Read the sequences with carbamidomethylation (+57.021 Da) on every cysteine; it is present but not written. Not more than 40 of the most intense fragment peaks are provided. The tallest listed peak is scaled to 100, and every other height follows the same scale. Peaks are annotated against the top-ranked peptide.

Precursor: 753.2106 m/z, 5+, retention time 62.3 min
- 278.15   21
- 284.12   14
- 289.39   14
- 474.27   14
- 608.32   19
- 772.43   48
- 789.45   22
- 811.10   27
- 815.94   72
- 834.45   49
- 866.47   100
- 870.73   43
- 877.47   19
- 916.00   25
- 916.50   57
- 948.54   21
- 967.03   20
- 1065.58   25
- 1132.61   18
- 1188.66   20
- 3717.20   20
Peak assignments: 278.15 is y2 +MK | 789.45 is y7 | 1188.66 is y11 | 772.43 is y15^2 | 815.94 is y16^2 +S | 866.47 is y17^2 +T | 916.00 is y18^2 +V | 1065.58 is y20^2 +WL | 877.47 is y25^3 | 284.12 is b3 +GPE | 834.45 is b8 | 474.27 is b9^2 +L | 1132.61 is b11 +GQ | 608.32 is b12-18^2
What it could be:
1. GPEPRPVTLGQTVGDKWLVTSGLNAGDKVIVEGLMK 0.90
Modifications: none; Molecular formula: C167H277N45O51S; Share of listed intensity explained: 70%; Protein's organism: Caulobacter vibrioides; Precursor neutral mass: 3761.017 Da; Order not shown by the fragments: G1-E3, P4-T8, G10-Q11, T12-K16, W17-L18, G22-A25, G26-V29, I30-L34, M35-K36

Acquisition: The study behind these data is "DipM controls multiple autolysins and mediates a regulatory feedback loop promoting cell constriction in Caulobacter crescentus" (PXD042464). Source species: Caulobacter vibrioides. The sample was digested using trypsin. Instrument: Q Exactive Plus, HCD.